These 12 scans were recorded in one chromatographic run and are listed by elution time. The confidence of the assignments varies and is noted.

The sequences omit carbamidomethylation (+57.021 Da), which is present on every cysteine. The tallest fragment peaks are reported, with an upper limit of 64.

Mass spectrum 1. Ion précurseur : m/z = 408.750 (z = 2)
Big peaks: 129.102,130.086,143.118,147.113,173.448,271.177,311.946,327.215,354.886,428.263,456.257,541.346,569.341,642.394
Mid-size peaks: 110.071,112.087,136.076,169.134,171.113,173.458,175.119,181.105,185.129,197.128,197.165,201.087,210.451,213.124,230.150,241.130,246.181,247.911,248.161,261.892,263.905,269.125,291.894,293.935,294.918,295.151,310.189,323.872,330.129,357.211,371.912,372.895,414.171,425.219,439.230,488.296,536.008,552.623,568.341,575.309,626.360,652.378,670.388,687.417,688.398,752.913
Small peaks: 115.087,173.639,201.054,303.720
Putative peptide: AVRELTK [80%]
Peak labels: {"147.113": "y1", "248.161": "y2", "171.113": "b2", "327.215": "b3", "456.257": "b4", "569.341": "b5", "670.388": "b6", "129.102": "y1-18", "130.086": "y1-17", "230.150": "y2-18", "310.189": "b3-17", "439.230": "b4-17", "652.378": "b6-18", "143.118": "a2", "428.263": "a4", "541.346": "a5", "642.394": "a6", "112.087": "imm R-17"}

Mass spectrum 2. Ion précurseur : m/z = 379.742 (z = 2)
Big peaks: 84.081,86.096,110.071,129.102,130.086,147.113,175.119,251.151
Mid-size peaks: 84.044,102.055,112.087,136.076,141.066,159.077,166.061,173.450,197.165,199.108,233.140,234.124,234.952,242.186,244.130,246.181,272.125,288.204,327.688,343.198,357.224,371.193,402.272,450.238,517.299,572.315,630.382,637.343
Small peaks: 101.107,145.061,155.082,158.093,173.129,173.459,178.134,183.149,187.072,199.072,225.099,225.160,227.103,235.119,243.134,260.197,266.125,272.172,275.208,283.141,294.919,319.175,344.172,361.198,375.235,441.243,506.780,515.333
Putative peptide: KIAGELK [55%]
Peak labels: {"147.113": "y1", "260.197": "y2", "517.299": "y5", "630.382": "y6", "242.186": "b2", "129.102": "y1-18", "130.086": "y1-17", "225.160": "b2-17", "101.107": "a1", "84.044": "imm E-18", "84.081": "imm K-17", "86.096": "imm L/I", "102.055": "imm E"}

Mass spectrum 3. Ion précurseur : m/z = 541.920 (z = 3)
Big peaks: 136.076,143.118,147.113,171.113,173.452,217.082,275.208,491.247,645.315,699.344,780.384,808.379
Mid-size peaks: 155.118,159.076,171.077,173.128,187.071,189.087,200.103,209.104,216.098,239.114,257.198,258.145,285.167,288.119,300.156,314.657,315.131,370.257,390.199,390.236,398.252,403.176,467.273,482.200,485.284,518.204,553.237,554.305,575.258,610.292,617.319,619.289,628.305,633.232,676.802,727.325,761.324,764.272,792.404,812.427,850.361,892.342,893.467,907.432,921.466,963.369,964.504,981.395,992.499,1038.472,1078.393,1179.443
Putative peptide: no confident match
Part of the spectrum fits: RQISCYIAHTNEK, 3+, precursor 540.60. Ions: y1 147.113, b2 285.167, y3 390.199, b3 398.252, b4 485.284, y4 491.247, y5 628.305, b5 645.315, y6 699.344, b6 808.379, y7 812.427, b7 921.466, b8 992.499

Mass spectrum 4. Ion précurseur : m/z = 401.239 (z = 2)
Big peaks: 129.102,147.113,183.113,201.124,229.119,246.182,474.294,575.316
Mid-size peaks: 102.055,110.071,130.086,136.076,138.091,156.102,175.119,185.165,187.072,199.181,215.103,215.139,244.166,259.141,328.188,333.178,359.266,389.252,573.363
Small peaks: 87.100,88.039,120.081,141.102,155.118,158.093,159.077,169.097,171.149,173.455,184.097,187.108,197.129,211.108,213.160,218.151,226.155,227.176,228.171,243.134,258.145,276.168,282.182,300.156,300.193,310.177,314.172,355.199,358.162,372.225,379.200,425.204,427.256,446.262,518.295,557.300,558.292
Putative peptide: EVVDIVK [85%]
Elemental formula: C36H64N8O12 | Calculated monoisotopic mass: 800.4644 Da | Backbone bonds with an ion: 5 of 6
Peak labels: {"147.113": "y1", "246.182": "y2", "359.266": "y3", "474.294": "y4", "573.363": "y5", "229.119": "b2", "328.188": "b3", "129.102": "y1-18", "130.086": "y1-17", "228.171": "y2-18", "211.108": "b2-18", "310.177": "b3-18", "425.204": "b4-18", "102.055": "a1", "201.124": "a2", "300.193": "a3", "185.165": "IV-28 internal", "187.108": "VD-28 internal", "213.160": "IV internal", "215.103": "VD internal", "314.172": "VVD internal", "427.256": "VVDI internal", "88.039": "imm D"}

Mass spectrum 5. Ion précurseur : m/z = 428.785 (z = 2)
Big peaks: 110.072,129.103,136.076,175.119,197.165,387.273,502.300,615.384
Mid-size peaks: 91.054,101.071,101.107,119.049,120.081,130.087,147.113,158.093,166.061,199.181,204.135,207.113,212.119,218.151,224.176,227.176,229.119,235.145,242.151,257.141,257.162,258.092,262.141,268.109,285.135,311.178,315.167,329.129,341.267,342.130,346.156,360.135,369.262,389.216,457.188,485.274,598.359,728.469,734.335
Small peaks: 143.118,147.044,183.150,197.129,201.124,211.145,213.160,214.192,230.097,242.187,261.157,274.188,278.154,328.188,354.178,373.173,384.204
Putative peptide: KLLLQKN [85%] / IKLDIVR [10%]
More than one peptide fits the precursor and some of the fragments.
Elemental formula: C39H73N11O10 | Calculated monoisotopic mass: 855.5542 Da | Backbone bonds with an ion: 5 of 6
Peak labels, assuming the first: {"261.157": "y2", "389.216": "y3", "502.300": "y4", "615.384": "y5", "728.469": "y6", "242.187": "b2", "485.274": "y4-17", "598.359": "y5-17", "224.176": "b2-18", "101.107": "a1", "214.192": "a2", "101.071": "imm Q"}

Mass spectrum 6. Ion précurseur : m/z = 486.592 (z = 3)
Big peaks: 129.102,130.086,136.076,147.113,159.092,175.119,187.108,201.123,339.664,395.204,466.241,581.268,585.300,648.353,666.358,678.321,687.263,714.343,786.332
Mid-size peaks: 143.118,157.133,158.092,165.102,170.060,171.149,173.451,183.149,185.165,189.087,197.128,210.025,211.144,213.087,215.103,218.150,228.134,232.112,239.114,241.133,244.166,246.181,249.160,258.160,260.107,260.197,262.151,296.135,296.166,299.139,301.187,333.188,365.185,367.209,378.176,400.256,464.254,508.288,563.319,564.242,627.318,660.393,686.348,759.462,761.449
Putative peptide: no confident match

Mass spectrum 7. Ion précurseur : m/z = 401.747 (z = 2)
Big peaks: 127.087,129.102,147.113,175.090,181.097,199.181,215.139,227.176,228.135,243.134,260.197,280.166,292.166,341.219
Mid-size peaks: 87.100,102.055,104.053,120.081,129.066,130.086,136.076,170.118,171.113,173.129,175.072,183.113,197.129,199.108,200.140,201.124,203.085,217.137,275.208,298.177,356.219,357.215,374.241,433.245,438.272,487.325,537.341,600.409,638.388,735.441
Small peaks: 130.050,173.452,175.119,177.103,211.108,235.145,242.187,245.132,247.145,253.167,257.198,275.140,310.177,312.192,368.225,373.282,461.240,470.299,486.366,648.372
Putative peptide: AMILNLK [90%]
Elemental formula: C36H67N9O9S | Calculated monoisotopic mass: 801.4782 Da | Backbone bonds with an ion: 5 of 6
Peak labels: {"147.113": "y1", "260.197": "y2", "374.241": "y3", "487.325": "y4", "600.409": "y5", "203.085": "b2", "129.102": "y1-18", "130.086": "y1-17", "242.187": "y2-18", "357.215": "y3-17", "470.299": "y4-17", "175.090": "a2", "104.053": "imm M"}

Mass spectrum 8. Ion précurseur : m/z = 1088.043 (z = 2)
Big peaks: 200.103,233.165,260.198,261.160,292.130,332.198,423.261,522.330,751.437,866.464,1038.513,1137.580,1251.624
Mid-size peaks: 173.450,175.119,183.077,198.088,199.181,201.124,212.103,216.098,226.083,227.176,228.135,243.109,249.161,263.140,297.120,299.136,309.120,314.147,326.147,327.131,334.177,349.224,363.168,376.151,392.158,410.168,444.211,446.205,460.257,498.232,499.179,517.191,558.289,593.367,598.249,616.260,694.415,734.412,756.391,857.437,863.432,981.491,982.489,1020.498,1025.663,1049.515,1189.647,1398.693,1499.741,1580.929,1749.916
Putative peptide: unidentified

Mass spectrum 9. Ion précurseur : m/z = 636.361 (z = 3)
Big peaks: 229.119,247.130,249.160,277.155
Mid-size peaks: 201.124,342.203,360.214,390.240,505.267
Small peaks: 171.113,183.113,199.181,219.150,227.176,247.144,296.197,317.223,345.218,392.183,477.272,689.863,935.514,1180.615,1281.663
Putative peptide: unknown

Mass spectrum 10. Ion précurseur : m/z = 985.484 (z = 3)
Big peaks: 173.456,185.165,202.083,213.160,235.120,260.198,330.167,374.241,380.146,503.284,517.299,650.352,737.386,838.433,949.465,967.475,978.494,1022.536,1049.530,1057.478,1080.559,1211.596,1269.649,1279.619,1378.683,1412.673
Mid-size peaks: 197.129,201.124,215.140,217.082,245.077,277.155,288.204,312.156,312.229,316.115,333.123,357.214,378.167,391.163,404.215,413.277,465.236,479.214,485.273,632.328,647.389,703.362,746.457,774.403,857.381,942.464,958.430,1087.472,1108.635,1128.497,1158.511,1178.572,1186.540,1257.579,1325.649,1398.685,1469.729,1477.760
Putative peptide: not identified
Part of the spectrum fits: VLVTPHVGSYTDEAASNMIETSFENLK, 3+, precursor 984.82. Ions: b2 213.160, y2 260.198, b3 312.229, y3 374.241, b4 413.277, y4 503.284, b6 647.389, y5 650.352, y6 737.386, b7 746.457, y7 838.433, y8 967.475, y9 1080.559, y10 1211.596, b12 1269.649, y11 1325.649, b13 1398.685, y12 1412.673, b14 1469.729

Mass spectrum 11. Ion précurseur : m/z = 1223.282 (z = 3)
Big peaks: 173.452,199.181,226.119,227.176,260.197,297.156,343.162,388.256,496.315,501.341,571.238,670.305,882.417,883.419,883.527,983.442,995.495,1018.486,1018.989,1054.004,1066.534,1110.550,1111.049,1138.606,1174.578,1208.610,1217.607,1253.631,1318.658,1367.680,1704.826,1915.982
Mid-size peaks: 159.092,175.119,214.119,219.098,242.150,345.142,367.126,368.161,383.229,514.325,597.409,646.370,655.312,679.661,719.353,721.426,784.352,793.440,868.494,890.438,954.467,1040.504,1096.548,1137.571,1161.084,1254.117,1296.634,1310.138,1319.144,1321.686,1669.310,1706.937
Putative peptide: RMAAAYGFDIGRPAETAQEAVQW[Oxidation]TYFGYLGAIK [75%]
Peak labels: {"260.197": "y2", "388.256": "y4", "501.341": "y5", "721.426": "y7", "868.494": "y8", "983.442": "b9", "1018.486": "b19(2+)", "1054.004": "b20(2+)", "1319.144": "b24(2+)", "1704.826": "b31(2+)", "1310.138": "b24-18(2+)", "1217.607": "parent-17(3+)", "214.119": "AAA internal", "242.150": "LGA internal", "368.161": "YGF internal", "159.092": "imm W", "1018.989": "b19(2+)+i"}

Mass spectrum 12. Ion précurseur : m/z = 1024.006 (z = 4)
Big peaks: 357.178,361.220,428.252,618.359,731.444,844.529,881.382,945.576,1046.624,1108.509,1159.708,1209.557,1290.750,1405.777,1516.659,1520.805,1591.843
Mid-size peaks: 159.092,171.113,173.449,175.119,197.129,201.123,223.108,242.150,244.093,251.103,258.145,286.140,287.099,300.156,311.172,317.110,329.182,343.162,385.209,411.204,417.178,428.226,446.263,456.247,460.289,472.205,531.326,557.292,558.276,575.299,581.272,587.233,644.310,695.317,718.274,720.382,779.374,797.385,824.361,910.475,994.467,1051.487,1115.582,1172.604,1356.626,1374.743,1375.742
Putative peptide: GNDISMIFQDPMTSLNPVMTVGEQIAEVIEIHEHIGK [25%]
Peak labels: {"720.382": "y6", "1374.743": "y12", "287.099": "b3", "1375.742": "y12+i"}
Probably co-isolated: SYIGAYAAIMGGVDAICFTGGIGENSSMTR, 3+, precursor 1023.81. Ions: y1 175.119, b2 251.103, y5 581.272, y6 695.317, b8 797.385, y7 824.361, y8 881.382, y9 994.467, y10 1051.487, y11 1108.509, y12 1209.557, y13 1356.626, y14 1516.659

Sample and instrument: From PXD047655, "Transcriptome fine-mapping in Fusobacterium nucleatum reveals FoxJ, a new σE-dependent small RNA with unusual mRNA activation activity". This sample is of Fusobacterium nucleatum subsp. nucleatum ATCC 23726 origin. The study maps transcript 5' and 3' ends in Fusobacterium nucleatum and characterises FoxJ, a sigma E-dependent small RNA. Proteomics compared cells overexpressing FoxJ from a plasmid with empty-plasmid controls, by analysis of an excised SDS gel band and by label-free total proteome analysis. Sample details: strain: ATCC 23726; material: cells; genome: NZ_CP028109.1. The protease here was trypsin. For these measurements the instrument was Orbitrap Fusion and fragmentation was done by HCD.